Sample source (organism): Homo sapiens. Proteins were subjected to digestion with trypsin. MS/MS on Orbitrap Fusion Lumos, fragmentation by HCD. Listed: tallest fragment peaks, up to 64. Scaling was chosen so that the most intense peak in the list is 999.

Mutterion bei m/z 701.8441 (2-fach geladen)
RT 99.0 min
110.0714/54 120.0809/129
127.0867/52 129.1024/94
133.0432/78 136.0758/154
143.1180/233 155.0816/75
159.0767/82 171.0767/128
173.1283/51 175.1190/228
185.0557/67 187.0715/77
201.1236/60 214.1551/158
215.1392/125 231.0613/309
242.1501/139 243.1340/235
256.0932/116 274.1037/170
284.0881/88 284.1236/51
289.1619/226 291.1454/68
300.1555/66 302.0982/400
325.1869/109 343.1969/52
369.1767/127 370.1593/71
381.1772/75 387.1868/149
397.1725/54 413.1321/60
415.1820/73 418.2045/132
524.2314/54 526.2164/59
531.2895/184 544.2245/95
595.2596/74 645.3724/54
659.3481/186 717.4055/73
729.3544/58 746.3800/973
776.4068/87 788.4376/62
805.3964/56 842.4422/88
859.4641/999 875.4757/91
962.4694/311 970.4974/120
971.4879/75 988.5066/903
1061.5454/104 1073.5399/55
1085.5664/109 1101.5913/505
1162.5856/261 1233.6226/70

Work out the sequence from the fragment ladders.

Precursor (2+) at m/z 701.8441: neutral mass 1401.674 Da.

The y series goes from the C-terminus, and its starting value is water plus a proton (19.018):
y1 175.1190: +156.1012 = R
y2 289.1619: +114.0429 = N
y3 418.2045: +129.0426 = E
y4 531.2895: +113.0850 = L/I
y5 659.3481: +128.0586 = Q
y6 746.3800: +87.0319 = S
y7 859.4641: +113.0841 = L/I
y8 988.5066: +129.0425 = E
y9 1101.5913: +113.0847 = L/I
Between the last y ion and the whole peptide (MH+): 301.09 = possibly D + W (order not shown)

The b series goes from the N-terminus, and its starting value is a proton (1.007):
b2 231.0613: +230.0540 = maybe D + D
b3 302.0982: +71.0369 = A
b4 415.1820: +113.0838 = L/I
b5 544.2245: +129.0425 = E

What the steps support is [gap 230.0540]ALELSQLENR; they leave the rest open. L is written for L/I.

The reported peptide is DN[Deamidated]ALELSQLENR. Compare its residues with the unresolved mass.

DN[Deamidated] accounts for the 230.0540 gap (calc. 230.054).
Total: 1401.674 Da calculated, 1401.674 Da from the precursor.

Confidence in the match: 0.98
Fragment assignments:
* 859.4641 = y7
* 746.3800 = y6
* 988.5066 = y8
* 1101.5913 = y9
* 302.0982 = b3
* 231.0613 = b2
* 243.1340 = int. LE
* 175.1190 = y1
* 289.1619 = y2
* 659.3481 = y5
* 531.2895 = y4
* 274.1037 = a3
* 214.1551 = int. QL-CO
* 387.1868 = a4
* 242.1501 = int. QL
* 418.2045 = y3
* 215.1392 = int. LE-CO
* 970.4974 = y8-H2O
* 544.2245 = b5
* 842.4422 = y7-NH3
* 284.0881 = b3-H2O
* 159.0767 = int. N[Deamidated]A-CO
* 187.0715 = int. N[Deamidated]A
* 971.4879 = y8-NH3
* 415.1820 = b4
* 300.1555 = int. N[Deamidated]AL
* 201.1236 = int. LS
* 526.2164 = b5-H2O
* 729.3544 = y6-NH3
* 397.1725 = b4-H2O
* 173.1283 = int. LS-CO